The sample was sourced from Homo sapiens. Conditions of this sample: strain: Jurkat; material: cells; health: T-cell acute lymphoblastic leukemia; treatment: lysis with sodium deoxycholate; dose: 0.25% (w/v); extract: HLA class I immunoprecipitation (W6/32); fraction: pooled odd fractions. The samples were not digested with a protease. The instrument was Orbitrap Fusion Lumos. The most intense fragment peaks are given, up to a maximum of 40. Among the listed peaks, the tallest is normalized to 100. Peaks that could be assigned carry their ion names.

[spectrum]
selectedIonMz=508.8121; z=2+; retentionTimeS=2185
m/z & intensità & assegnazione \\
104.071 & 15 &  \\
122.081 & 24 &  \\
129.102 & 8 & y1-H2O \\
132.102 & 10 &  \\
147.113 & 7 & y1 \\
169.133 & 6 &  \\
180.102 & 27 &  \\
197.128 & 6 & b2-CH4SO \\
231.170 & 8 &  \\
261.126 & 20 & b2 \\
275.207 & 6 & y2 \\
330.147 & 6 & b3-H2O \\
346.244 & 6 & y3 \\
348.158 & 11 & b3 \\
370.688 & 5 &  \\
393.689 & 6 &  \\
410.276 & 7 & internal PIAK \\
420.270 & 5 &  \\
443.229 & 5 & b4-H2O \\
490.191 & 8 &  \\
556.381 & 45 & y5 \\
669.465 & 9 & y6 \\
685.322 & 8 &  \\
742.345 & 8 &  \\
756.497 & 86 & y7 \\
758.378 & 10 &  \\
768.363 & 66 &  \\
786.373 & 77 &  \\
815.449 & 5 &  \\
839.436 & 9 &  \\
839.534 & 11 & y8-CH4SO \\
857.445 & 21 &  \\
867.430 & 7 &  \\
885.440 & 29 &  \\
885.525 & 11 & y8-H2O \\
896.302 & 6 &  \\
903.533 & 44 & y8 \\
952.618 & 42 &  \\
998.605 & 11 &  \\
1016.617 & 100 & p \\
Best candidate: LM[Oxidation]SLPIAKK
Reliability: 99%
Calculated mass: 1015.6100 Da
Error: -0.3 ppm
Share of listed intensity explained: 48%
Protein: Bombesin receptor-activated protein C6orf89 (C6orf89, Q6UWU4)
Position in protein: 106-114
Organism: Homo sapiens
Measured neutral mass: 1015.610 Da